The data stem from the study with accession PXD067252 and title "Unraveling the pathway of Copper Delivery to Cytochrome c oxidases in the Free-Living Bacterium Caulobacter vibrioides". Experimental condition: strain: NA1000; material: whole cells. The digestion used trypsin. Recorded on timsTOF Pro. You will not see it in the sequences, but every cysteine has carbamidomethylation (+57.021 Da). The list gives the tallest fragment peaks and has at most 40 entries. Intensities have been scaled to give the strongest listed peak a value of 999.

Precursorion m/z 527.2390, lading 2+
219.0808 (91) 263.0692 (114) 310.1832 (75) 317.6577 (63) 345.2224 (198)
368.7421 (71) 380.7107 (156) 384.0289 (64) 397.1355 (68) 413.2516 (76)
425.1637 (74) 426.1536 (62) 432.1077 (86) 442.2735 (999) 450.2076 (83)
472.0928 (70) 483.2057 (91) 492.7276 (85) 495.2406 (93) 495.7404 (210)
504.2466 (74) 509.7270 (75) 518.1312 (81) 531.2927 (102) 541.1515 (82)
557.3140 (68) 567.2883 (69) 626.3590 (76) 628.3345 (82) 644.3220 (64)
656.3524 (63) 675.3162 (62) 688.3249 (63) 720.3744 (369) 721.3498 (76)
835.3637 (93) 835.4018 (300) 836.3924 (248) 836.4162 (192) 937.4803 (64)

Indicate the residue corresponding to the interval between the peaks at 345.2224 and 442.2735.
The match is proline (P): gap 97.0511, residue mass 97.0528.

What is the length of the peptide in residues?
It has 9 residues.

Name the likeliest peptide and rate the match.
AM(ox)DYDPAVR
Conf.: confident, 99%

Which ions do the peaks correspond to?
219.0808 is b2; 263.0692 is int. M(ox)D; 345.2224 is y3; 442.2735 is y4; 483.2057 is y8-NH3++; 495.2406 is prec-CH4SO++; 557.3140 is y5; 720.3744 is y6; 835.4018 is y7

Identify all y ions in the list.
y3, y4, y5, y6 and y7.

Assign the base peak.
Ion: y4. m/z: 442.2735. Corresponds to the last 4 residues (PAVR), charge 1+.

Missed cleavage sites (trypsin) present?
It has none.